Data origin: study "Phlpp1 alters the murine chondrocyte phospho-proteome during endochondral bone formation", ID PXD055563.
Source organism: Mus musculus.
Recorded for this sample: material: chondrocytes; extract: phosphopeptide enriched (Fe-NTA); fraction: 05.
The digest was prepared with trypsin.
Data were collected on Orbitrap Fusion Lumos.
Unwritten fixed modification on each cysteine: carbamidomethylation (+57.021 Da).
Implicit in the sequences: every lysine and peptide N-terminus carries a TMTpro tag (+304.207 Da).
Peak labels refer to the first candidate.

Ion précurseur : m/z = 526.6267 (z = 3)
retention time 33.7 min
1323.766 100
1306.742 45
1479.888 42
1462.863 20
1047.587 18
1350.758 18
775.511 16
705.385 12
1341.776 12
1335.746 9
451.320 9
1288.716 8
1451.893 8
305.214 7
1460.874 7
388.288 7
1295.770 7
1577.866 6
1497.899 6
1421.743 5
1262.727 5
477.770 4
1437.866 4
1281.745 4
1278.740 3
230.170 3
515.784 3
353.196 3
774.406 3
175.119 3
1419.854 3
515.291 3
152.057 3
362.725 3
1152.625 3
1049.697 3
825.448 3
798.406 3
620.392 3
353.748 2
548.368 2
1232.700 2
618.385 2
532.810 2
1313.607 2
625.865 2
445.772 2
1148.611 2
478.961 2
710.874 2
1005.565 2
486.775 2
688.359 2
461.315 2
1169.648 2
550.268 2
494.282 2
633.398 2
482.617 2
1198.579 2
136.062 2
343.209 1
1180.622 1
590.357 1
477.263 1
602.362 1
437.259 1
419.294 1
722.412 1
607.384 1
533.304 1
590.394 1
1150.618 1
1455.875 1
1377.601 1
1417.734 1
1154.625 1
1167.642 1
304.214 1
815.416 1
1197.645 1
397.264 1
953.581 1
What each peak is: 451.320 y1; 304.214 y2^2; 353.748 y3^2; 461.315 b1; 590.357 b2; 705.385 b3; 353.196 b3^2; 590.394 y2-NH3; 775.511 y4-H3PO4; 445.772 y5-H3PO4^2; 688.359 b3-NH3; 774.406 b4-H3PO4; 515.291 b6-H3PO4^2; 1577.866 precursor; 305.214 whole tag
Best candidate: REDS[Phospho]VRK (confidence 0.90)
Precursor error: -0.1 ppm | Intensity explained: 15% | Bonds covered: 6 of 6 | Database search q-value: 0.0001 | Observed mass: 1576.858 Da | Stretches of unproven order: none